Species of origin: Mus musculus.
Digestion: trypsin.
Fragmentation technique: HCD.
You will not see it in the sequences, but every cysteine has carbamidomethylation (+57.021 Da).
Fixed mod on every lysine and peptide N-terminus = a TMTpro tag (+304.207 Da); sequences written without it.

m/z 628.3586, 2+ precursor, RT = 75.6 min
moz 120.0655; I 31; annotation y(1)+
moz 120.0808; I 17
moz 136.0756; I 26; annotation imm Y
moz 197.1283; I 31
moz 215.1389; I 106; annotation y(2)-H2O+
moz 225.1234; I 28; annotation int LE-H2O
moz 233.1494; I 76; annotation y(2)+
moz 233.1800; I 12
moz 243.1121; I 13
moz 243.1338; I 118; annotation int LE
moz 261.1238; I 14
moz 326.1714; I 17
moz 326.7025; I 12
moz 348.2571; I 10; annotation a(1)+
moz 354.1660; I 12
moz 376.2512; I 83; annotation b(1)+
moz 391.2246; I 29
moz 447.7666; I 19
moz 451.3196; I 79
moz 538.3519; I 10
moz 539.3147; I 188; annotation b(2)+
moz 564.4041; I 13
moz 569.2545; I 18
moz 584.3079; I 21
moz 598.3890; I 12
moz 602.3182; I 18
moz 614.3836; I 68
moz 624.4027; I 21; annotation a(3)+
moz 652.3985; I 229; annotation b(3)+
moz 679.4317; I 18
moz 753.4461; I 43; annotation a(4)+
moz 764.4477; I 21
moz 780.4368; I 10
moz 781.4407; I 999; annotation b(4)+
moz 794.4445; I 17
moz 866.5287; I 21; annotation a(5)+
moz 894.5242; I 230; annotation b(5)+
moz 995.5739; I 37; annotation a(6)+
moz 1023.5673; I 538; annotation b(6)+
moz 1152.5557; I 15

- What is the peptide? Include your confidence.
  AYLELEIT, probability 99%

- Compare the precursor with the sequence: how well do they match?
  Error in ppm: -0.4 (calculated m/z 628.3589).

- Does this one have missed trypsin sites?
  Missed cleavages: none.

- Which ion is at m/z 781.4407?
  The m/z 781.4407 peak is b(4)+, meaning the first 4 residues (AYLE), charge 1+.